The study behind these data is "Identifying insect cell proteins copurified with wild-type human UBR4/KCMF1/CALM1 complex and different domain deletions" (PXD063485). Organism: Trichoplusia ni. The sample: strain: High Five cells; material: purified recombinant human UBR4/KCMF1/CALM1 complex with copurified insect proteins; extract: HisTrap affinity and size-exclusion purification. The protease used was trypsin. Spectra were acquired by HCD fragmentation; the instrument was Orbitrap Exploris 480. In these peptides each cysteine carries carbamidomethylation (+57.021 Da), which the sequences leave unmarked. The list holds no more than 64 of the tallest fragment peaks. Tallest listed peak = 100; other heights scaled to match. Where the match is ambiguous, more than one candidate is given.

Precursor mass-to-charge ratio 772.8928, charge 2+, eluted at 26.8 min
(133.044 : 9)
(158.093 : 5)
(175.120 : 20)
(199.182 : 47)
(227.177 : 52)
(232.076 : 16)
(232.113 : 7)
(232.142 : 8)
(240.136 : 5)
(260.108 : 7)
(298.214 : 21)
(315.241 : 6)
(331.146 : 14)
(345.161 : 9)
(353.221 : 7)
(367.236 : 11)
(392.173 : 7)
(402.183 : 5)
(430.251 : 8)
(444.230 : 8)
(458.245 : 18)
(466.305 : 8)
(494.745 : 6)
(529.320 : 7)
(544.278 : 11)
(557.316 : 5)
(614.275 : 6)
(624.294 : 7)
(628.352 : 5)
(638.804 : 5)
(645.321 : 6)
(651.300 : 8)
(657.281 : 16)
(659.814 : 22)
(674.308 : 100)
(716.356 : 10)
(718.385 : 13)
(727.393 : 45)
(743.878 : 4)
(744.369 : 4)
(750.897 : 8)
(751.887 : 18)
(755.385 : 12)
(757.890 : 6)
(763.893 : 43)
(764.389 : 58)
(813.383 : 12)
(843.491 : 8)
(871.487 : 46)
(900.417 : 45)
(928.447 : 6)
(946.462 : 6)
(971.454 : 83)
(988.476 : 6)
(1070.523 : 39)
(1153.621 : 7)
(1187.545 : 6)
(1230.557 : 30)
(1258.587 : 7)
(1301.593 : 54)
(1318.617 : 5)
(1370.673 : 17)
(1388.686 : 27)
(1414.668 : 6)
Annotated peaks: 175.120 y1 +R, 232.142 y2 +G, 392.173 y3 +C, 674.308 y6 +PGQ, 988.476 y9 +ASR, 494.745 y9++, 544.278 y10++ +V, 624.294 y11++ +C, 1318.617 y12 +A, 659.814 y12++, 716.356 y13++ +L, 227.177 b2 +LL, 298.214 b3 +A, 458.245 b4 +C, 557.316 b5 +V, 628.352 b6 +A, 871.487 b8 +SR, 1153.621 b11 +PGQ, 1370.673 b13 +CG, 158.093 y1-NH3, 657.281 y6-NH3, 813.383 y7-NH3, 900.417 y8-NH3, 971.454 y9-NH3, 1070.523 y10-NH3, 1230.557 y11-NH3, 1301.593 y12-NH3, 651.300 y12-NH3++, 1414.668 y13-NH3, 199.182 a2, 430.251 a4, 529.320 a5, 843.491 a8, 763.893 prec-H2O++, 764.389 prec-NH3++, 232.076 int. AC, 232.113 int. CV-CO, 260.108 int. CV, 331.146 int. ACV, 345.161 int. LAC, 402.183 int. ACVA, 444.230 int. LACV, 133.044 immonium C(cam)
ID: LLACVASRPGQCGR
Match confidence: 99%
Theoretical neutral mass: 1543.7712 Da
Precursor error: -0.1 ppm
Matched intensity: 81%
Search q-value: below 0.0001
Order not fixed by the main ion series: S7-R8, P9-Q11